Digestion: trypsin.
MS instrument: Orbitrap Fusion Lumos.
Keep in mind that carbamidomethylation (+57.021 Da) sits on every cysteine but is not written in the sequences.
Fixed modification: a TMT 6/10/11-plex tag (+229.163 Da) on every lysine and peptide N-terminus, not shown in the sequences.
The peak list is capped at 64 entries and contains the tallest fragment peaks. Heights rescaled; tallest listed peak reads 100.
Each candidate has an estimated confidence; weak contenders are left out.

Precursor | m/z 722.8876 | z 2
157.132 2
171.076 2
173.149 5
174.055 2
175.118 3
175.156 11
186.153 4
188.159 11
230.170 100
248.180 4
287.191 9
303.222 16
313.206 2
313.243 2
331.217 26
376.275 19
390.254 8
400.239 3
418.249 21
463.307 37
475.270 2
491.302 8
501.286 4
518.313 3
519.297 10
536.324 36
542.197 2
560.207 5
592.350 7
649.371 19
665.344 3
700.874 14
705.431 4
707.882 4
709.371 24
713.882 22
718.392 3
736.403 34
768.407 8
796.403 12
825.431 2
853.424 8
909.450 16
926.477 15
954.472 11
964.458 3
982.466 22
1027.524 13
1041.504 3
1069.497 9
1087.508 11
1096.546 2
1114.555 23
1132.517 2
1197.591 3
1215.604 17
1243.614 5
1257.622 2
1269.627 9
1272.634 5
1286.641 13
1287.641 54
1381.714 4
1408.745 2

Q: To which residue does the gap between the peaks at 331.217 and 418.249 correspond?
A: Here the gap is 87.032, a match for serine (S) with its residue mass of 87.032.

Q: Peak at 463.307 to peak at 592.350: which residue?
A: The distance between the peaks is 129.043, which fits the residue mass of glutamate (E), 129.043.

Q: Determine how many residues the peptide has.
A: A total of 9 residues.

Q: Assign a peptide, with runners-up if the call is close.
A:
1. TSTW(+3.99)SGESK [probable]

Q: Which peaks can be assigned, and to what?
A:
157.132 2 ?
171.076 2 ?
173.149 5 ?
174.055 2 ?
175.118 3 ?
175.156 11 ?
186.153 4 ?
188.159 11 ?
230.170 100 whole tag
248.180 4 ?
287.191 9 ?
303.222 16 a1
313.206 2 ?
313.243 2 ?
331.217 26 b1
376.275 19 y1
390.254 8 a2
400.239 3 b2-H2O
418.249 21 b2
463.307 37 y2
475.270 2 ?
491.302 8 a3
501.286 4 b3-H2O
518.313 3 ?
519.297 10 b3
536.324 36 ?
542.197 2 ?
560.207 5 ?
592.350 7 y3
649.371 19 y4
665.344 3 ?
700.874 14 ?
705.431 4 ?
707.882 4 ?
709.371 24 b4
713.882 22 prec-H2O 2+
718.392 3 y5-H2O
736.403 34 y5
768.407 8 a5
796.403 12 b5
825.431 2 a6
853.424 8 b6
909.450 16 y6-NH3
926.477 15 y6
954.472 11 a7
964.458 3 b7-H2O
982.466 22 b7
1027.524 13 y7
1041.504 3 a8
1069.497 9 b8
1087.508 11 ?
1096.546 2 y8-H2O
1114.555 23 y8
1132.517 2 ?
1197.591 3 ?
1215.604 17 ?
1243.614 5 ?
1257.622 2 ?
1269.627 9 ?
1272.634 5 ?
1286.641 13 ?
1287.641 54 ?
1381.714 4 ?
1408.745 2 ?

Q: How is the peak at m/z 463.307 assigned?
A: Peak at m/z 463.307, assigned y2: the last 2 residues (SK), charge 1+.